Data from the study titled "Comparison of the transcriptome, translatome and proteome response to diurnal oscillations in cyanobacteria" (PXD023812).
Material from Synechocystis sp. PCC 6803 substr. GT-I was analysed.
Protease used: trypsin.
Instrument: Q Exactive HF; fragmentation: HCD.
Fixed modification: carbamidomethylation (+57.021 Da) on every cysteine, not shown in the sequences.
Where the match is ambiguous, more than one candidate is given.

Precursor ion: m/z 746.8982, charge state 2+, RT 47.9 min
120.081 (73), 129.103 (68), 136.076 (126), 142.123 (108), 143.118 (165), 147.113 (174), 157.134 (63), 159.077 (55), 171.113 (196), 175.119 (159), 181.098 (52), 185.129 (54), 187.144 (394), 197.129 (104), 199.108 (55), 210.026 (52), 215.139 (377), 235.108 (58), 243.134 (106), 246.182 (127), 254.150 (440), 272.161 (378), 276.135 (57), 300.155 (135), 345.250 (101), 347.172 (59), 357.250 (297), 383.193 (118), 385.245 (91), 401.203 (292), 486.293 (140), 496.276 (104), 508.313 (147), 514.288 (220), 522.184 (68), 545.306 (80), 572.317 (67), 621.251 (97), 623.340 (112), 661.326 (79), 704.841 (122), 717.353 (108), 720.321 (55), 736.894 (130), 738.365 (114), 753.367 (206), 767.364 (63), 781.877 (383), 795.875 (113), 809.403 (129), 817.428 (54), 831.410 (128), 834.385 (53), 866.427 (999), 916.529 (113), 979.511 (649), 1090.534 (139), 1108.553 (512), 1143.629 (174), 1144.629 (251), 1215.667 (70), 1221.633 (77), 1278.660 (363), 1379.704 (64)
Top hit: ITGLELGADDYVVK
Estimated confidence: almost certain, 99%
Alternative assignments: none close
Elemental formula: C67H109N15O23
Calculated monoisotopic mass: 1491.7821 Da
Error: -0.2 ppm
Share of listed intensity explained: 69%
Bond coverage: 13 of 13
Source protein: Probable transcriptional regulator ycf27 (slr0947, P74314)
Location: 83-96
Stretches of unproven order: none
Peak annotations: y1-H2O (129.103), imm(Y) (136.076), internal-GL-CO (143.118), y1 (147.113), internal-TG (159.077), internal-GL (171.113), a2 (187.144), b2-H2O (197.129), b2 (215.139), internal-LE (243.134), y2 (246.182), b3-H2O (254.150), b3 (272.161), internal-GLE (300.155), y3 (345.250), a4 (357.250), b4 (385.245), internal-TGLE (401.203), a5 (486.293), b5-H2O (496.276), y4 (508.313), b5 (514.288), y5 (623.340), y6 (738.365), y7 (809.403), y8 (866.427), y9 (979.511), y10-H2O (1090.534), y10 (1108.553), y11 (1221.633), y12 (1278.660), y13 (1379.704)